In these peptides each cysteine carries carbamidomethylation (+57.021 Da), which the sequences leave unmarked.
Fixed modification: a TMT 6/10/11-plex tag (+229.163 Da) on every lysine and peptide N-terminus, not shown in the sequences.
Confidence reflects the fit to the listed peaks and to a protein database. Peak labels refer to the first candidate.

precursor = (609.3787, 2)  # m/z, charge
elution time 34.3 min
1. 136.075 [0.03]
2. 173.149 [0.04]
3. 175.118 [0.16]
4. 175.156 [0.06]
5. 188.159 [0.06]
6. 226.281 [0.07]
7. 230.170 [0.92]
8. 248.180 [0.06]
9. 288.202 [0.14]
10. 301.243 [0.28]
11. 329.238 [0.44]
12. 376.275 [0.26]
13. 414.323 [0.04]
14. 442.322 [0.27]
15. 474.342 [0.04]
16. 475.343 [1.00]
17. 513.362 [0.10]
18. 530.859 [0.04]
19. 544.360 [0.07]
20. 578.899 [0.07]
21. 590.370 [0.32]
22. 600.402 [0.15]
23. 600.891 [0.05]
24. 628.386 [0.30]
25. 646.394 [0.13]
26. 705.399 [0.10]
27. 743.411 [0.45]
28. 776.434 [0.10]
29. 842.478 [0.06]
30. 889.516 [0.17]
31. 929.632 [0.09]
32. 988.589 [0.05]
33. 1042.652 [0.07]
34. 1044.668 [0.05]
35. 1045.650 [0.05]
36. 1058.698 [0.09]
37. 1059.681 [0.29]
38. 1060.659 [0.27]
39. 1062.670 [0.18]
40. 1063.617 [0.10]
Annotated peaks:
y1: 376.275
y2: 475.343
y3: 590.370
y4: 705.399
y5: 776.434
y6: 889.516
b1: 329.238
b2: 442.322
b3: 513.362
b4: 628.386
b5: 743.411
b6: 842.478
a1: 301.243
a2: 414.323
intact tag: 230.170
Sequence: VIADN[Deamidated]VK (prob. 0.99)
PTMs: deamidation on N5
Precursor error: -0.4 ppm
Intensity explained: 67%
Bond coverage: 6 of 6
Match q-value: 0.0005
Species: Homo sapiens
Neutral mass: 1216.743 Da

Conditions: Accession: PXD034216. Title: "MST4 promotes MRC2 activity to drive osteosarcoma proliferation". Taxon: Homo sapiens. Recorded for this sample: strain: SaOS-2; material: osteosarcoma cells; tmt mix: MST4 overexpression and empty vector control, three replicates each. Proteins were cut into peptides with trypsin. Instrument = Orbitrap Fusion; fragmentation = HCD.